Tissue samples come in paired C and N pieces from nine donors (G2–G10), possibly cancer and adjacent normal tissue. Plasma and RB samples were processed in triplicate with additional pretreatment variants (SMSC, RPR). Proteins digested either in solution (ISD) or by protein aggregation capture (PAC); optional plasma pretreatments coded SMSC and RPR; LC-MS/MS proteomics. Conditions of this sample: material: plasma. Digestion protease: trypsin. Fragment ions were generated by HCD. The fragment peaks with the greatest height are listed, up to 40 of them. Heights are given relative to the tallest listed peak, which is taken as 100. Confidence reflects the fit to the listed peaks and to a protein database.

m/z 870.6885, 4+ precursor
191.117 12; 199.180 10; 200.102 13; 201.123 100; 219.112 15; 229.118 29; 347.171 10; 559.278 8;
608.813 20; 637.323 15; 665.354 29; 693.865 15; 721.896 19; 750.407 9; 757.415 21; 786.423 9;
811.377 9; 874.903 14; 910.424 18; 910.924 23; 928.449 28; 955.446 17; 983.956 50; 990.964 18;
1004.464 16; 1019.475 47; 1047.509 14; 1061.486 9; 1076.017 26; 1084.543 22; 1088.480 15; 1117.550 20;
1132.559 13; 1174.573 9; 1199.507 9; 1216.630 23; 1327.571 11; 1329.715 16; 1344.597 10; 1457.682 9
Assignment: DLGEENFKALVLIAFAQYLQQC(cam)PFEDH(cam)VK, 25%; or DLGEENFKALVLIAFAQYLQQC(cam)PFE(cam)DHVK, 5%
Same sequence; the site is what is uncertain.
Ions assigned, assuming the first:
928.449  y7+
1088.480  y8+
1344.597  y10+
1457.682  y11+
874.903  y13++
910.424  y14++
983.956  y15++
1019.475  y16++
1076.017  y17++
1132.559  y18++
1084.543  y27+++
229.118  b2+
1004.464  b9+
1117.550  b10+
559.278  b10++
608.813  b11++
665.354  b12++
721.896  b13++
757.415  b14++
1199.507  y9-NH3+
1327.571  y10-NH3+
201.123  a2+
191.117  AF-CO internal
200.102  AQ internal
219.112  AF internal
347.171  FAQ internal
910.924  y14++ isotope